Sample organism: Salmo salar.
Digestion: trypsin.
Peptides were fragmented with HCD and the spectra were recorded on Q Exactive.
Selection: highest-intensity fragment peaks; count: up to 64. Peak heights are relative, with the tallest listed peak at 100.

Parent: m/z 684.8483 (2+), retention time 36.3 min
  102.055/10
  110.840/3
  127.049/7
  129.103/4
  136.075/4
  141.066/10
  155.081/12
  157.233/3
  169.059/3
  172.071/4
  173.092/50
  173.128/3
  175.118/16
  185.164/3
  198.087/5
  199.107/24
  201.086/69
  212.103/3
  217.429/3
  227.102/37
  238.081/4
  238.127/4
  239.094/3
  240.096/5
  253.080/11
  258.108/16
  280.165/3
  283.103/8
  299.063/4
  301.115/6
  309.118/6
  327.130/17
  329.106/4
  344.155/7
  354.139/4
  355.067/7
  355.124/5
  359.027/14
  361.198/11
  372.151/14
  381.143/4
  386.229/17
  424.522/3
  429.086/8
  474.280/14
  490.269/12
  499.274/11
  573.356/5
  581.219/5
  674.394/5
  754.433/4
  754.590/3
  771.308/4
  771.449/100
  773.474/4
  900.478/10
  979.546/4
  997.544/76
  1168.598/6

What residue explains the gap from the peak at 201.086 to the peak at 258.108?
The separation is 57.022, consistent with glycine (G) at residue mass 57.021.

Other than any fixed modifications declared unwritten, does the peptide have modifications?
No, none.

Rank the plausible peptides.
AEGNPEPTVLWR, high, 99%

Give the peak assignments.
102.055 (Imm-E), 172.071 (int(GN)), 173.092 (a2), 175.118 (y1), 199.107 (int(PT)), 201.086 (b2), 212.103 (int(NP)), 227.102 (int(PE)), 240.096 (b3-H2O), 258.108 (b3), 283.103 (int(EGN-H2O)), 301.115 (int(EGN)), 344.155 (a4), 354.139 (b4-H2O), 355.124 (b4-NH3), 361.198 (y2), 372.151 (b4), 386.229 (y6++), 474.280 (y3), 490.269 (y8-H2O++), 499.274 (y8++), 573.356 (y4), 581.219 (b6-NH3), 674.394 (y5), 754.433 (y6-NH3), 771.449 (y6), 900.478 (y7), 979.546 (y8-H2O), 997.544 (y8), 1168.598 (y10)